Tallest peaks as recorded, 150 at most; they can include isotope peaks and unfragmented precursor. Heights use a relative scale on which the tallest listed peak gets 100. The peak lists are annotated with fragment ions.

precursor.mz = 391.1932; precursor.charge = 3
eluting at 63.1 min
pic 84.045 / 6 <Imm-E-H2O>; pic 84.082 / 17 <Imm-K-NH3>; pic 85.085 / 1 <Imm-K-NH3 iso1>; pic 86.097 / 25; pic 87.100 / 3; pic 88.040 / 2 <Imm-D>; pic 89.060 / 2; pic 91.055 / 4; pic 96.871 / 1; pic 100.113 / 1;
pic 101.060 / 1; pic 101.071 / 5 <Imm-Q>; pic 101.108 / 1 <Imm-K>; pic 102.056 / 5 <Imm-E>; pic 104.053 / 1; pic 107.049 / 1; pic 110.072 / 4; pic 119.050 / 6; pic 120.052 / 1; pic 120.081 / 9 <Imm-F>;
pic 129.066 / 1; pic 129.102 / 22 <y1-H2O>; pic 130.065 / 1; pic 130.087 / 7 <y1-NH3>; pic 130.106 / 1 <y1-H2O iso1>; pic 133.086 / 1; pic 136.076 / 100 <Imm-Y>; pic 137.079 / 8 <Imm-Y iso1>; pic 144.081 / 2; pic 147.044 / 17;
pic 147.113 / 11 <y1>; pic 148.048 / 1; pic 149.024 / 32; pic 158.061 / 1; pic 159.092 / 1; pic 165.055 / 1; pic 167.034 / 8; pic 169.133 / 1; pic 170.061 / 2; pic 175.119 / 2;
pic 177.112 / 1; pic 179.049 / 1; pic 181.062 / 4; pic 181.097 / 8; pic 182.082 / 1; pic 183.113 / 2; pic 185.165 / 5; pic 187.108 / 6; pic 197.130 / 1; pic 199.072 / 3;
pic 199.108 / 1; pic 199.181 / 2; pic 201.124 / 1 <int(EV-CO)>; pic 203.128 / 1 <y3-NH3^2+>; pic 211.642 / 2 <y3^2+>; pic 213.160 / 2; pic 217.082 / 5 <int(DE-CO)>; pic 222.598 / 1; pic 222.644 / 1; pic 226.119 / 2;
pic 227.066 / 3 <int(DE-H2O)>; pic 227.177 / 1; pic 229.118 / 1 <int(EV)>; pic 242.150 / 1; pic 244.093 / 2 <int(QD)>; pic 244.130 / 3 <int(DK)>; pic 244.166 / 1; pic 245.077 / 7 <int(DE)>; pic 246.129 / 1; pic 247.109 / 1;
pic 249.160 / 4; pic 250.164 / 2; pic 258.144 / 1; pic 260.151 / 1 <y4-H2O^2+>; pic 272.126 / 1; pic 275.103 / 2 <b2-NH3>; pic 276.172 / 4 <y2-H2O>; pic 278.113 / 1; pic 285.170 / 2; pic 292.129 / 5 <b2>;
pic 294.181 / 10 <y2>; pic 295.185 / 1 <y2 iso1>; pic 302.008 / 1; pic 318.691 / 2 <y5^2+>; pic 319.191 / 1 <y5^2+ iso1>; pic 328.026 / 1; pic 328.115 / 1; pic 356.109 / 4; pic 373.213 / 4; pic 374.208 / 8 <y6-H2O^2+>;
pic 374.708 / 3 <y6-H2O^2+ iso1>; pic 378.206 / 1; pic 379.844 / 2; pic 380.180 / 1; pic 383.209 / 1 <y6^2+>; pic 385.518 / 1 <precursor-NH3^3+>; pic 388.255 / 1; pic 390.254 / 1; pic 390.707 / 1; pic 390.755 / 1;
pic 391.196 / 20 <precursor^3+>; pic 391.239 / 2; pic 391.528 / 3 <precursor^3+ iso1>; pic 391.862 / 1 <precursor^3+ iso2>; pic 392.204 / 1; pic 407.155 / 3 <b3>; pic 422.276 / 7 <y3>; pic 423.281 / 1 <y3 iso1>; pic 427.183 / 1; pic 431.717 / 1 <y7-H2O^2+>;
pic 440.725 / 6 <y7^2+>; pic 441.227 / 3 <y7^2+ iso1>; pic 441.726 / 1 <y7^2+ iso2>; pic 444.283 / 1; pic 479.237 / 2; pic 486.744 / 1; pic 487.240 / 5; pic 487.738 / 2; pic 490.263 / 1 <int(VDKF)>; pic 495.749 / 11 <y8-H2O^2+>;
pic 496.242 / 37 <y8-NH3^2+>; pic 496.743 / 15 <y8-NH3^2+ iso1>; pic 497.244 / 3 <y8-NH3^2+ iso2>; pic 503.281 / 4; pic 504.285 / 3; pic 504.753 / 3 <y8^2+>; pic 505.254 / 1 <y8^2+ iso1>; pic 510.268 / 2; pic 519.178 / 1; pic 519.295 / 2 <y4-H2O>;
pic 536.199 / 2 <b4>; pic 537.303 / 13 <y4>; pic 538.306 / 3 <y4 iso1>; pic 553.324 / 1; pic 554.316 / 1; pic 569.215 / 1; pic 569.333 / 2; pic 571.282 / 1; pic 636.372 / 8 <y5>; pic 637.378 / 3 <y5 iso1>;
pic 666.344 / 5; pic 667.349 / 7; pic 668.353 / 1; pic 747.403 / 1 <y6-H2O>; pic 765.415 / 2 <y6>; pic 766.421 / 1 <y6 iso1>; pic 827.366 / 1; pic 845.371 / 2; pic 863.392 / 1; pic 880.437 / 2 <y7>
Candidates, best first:
* YQDEVDKFK (0.99)
Chemical formula: C53H78N12O18 | Calculated mass: 1170.5557 Da | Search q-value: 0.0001 | Protein: tRNA pseudouridine synthase 1 (PUS1, Q12211) | Taxon: Saccharomyces cerevisiae | Precursor neutral mass: 1170.558 Da | Stretches of unproven order: none

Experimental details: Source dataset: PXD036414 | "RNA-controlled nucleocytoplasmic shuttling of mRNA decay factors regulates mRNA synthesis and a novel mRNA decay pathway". Source organism: Saccharomyces cerevisiae. Sample details: treatment: anti-FLAG pull-down (bait Xrn1-FLAG); extract: SDS-PAGE in-gel tryptic digest. Peptides were generated by digestion with trypsin. These are HCD spectra acquired on Q Exactive.